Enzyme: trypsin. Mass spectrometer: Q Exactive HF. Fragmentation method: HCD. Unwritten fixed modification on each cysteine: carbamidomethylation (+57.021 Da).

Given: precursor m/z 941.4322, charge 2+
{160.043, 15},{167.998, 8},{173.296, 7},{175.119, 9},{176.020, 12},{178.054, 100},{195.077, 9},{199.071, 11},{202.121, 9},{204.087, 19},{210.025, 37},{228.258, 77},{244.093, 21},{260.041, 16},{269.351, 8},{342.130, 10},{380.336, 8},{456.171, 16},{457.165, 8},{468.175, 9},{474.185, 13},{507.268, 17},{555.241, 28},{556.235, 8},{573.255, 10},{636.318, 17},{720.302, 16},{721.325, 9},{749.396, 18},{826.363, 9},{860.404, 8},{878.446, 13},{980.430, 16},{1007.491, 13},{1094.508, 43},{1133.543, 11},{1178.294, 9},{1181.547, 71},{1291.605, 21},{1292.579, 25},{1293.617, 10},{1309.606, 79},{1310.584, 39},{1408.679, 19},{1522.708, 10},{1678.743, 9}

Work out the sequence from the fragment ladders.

The precursor at m/z 941.4322, charge 2+, has a neutral mass of 1880.850 Da.

y series, read from the C-terminus, starting from water plus a proton (19.018):
y1 175.119: +156.101 = R
y ion 507.268: +332.149 = an unresolved gap
y ion 636.318: +129.050 = E
y ion 749.396: +113.078 = L/I
y ion 878.446: +129.050 = E
y ion 1007.491: +129.045 = E
y ion 1094.508: +87.017 = S
y ion 1181.547: +87.039 = S
y ion 1309.606: +128.059 = Q
y ion 1408.679: +99.073 = V
y ion 1522.708: +114.029 = N
From the last y ion up to MH+: 359.15 = an unresolved gap

Start at 1.007 (a proton) and follow the b series from the N-terminus:
b ion 474.185: +473.178 = an unresolved gap
b ion 573.255: +99.070 = V

The steps fix [gap 359.15]NVQSSEELE[gap 332.149]R, where a mass stands for residues that they leave open. Each L may be isoleucine.

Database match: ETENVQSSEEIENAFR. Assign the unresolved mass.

ETE weighs 359.133, for the gap of 359.15.
NAF weighs 332.148, for the gap of 332.149.
Its calculated mass is 1880.839 Da, and the precursor gives 1880.850.

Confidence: near certain, 99%
Peaks accounted for:
175.12  y1
507.27  y4
636.32  y5
749.40  y6
878.45  y7
1007.49  y8
1094.51  y9
1181.55  y10
1309.61  y11
1408.68  y12
1522.71  y13
474.19  b4
573.26  b5
1291.61  y11-18
1292.58  y11-17
342.13  b3-18
456.17  b4-18
457.17  b4-17
555.24  b5-18
556.24  b5-17
244.09  internal EN